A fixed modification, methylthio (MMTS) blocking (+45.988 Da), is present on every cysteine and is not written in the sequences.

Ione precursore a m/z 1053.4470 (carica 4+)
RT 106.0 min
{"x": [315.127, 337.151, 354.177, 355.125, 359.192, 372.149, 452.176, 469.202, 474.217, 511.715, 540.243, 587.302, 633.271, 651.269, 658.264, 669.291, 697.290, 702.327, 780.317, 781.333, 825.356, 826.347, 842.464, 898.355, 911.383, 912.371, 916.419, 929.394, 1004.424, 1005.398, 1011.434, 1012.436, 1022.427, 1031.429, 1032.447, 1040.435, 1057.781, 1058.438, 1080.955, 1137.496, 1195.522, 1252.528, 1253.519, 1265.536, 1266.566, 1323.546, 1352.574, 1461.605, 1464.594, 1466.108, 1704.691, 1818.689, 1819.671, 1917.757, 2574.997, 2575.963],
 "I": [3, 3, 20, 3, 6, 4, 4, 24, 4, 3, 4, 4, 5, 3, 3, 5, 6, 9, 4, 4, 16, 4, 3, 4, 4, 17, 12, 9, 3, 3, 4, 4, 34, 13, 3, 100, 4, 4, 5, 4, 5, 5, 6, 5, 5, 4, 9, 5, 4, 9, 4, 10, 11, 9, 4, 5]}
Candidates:
#1 NEQSTHQSQPQQDAQDDLVLEDDEHEYDVDDIDDPK: 90%
Formula: C172H256N48O76 | Monoisotopic mass: 4209.7643 Da | Precursor error: -1.3 ppm | Intensity explained: 73% | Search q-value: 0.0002 | From protein: Enhancer of mRNA-decapping protein 3 (EDC3, P39998) | Location: 172-207
Fragment annotation: 1040.435 b9, 1022.427 b9-H2O, 469.202 internal PQQD, 354.177 internal QPQ, 912.371 b8, 825.356 b7, 1031.429 y17²⁺, 916.419 y8, 702.327 y6, 1917.757 b33-H2O²⁺, 359.192 y3, 697.290 b6, 1252.528 y21²⁺, 1265.536 b11, 633.271 b11²⁺, 669.291 a6, 1080.955 y18²⁺, 540.243 internal PQQDA, 1012.436 a9, 1323.546 y11, 372.149 b3, 587.302 y5, 1137.496 b10, 1464.594 y25-H2O²⁺, 1057.781 y27³⁺, 1704.691 y14, 781.333 b14-H2O²⁺, 474.217 y4, 511.715 b9-H2O²⁺, 355.125 b3-NH3, 315.127 internal QDA

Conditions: Sample from Saccharomyces cerevisiae. Conditions of this sample: material: whole cell lysate, affinity pulldown eluate; medium: YPD; time: mid-exponential phase. Protease for the digest: trypsin. Instrument of acquisition: Q Exactive.